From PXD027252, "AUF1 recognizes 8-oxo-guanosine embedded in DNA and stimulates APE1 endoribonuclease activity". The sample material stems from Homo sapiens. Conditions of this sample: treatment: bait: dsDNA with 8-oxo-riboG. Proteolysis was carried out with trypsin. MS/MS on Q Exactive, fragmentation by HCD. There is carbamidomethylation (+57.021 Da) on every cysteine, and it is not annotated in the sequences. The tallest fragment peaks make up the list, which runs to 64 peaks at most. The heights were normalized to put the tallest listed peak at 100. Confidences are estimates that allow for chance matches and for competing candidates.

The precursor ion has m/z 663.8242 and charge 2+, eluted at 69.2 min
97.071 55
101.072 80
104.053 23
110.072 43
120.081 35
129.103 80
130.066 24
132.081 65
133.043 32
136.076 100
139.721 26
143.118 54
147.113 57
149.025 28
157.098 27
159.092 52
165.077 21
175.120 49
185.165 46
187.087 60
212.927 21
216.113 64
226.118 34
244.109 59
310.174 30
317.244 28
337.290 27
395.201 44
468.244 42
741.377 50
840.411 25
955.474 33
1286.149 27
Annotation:
101.072,immonium Q
129.103,y1-H2O+
136.076,immonium Y
147.113,y1+
159.092,immonium W
216.113,a2+
244.109,b2+
310.174,y2+
468.244,y4+
741.377,y7+
955.474,y9+
What it could be:
1. GWQDVTATSAYK [firm]
PTMs: none
Theoretical neutral mass: 1325.6252 Da
Matched intensity: 45%
Cleavages seen: 6 of 11
Order taken from the database: G1-W2, D4-V5, T6-T8, S9-A10